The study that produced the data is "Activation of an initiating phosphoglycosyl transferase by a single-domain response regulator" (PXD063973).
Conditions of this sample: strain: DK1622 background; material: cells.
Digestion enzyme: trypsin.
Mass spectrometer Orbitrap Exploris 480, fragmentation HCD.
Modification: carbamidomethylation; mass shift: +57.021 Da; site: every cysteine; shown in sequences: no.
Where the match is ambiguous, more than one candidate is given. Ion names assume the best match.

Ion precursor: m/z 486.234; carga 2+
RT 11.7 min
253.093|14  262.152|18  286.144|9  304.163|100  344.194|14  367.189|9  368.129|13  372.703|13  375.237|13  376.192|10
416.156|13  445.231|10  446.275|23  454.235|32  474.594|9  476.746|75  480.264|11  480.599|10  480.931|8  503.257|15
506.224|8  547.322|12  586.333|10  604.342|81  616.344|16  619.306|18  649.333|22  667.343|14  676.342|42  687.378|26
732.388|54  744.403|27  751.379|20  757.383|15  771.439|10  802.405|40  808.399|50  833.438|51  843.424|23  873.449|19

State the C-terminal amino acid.
Arginine [R].

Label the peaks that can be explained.
262.15: y2, 344.19: y7-CH4SO 2+, 367.19: y7-H2O 2+, 368.13: b3, 375.24: y3, 376.19: y7 2+, 446.28: y4, 454.24: parent-CH4SO 2+, 547.32: y5, 586.33: y6-H2O, 604.34: y6, 687.38: y7-CH4SO, 744.40: y8-CH4SO, 751.38: y7, 808.40: y8

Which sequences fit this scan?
{"YGM(ox)GTAISR": "secure, 99%"}
Probable co-eluting peptide: HTLLSDER (2+), giving 304.16: y2, 506.22: y4, 619.31: y5, 667.34: b6, 732.39: y6, 833.44: y7